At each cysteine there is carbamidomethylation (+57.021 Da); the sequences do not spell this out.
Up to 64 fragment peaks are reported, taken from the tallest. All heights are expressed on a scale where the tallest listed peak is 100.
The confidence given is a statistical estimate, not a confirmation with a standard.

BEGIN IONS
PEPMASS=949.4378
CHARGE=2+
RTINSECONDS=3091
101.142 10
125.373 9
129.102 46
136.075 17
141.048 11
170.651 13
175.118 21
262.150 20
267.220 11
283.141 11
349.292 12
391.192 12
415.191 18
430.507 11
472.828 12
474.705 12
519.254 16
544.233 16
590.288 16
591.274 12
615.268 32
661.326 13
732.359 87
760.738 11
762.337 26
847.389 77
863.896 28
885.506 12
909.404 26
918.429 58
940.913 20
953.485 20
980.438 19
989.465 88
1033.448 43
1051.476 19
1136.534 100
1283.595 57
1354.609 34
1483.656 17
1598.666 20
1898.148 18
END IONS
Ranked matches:
1. GNKDEAFFAAN[+0.9840]AAAQESR (0.99)
Share of listed intensity explained: 73%; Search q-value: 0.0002; Precursor neutral mass: 1896.861 Da
Assigned peaks: y1 = 175.118; y2 = 262.150; b3-NH3 = 283.141; y3 = 391.192; b4 = 415.191; y4 = 519.254; b5 = 544.233; y5 = 590.288; b6 = 615.268; y6 = 661.326; y7 = 732.359; b7 = 762.337; y8 = 847.389; y16++ = 863.896; b8 = 909.404; y9 = 918.429; prec-NH3++ = 940.913; b9 = 980.438; y10 = 989.465; b10 = 1051.476; y11 = 1136.534; y12 = 1283.595; y13 = 1354.609; y14 = 1483.656

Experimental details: The sample originates from Marchantia polymorpha. Experimental condition: run type: fraction series; material: thallus with rhizoids; pooled conditions: Tak-1, Tak-2, Mpfer-1, Mpmri-1; extract: strong cation exchange fractionation; fraction: SCX fraction 5. Peptides were produced with trypsin as the protease. The spectra come from Q Exactive Plus, and fragmentation was by HCD.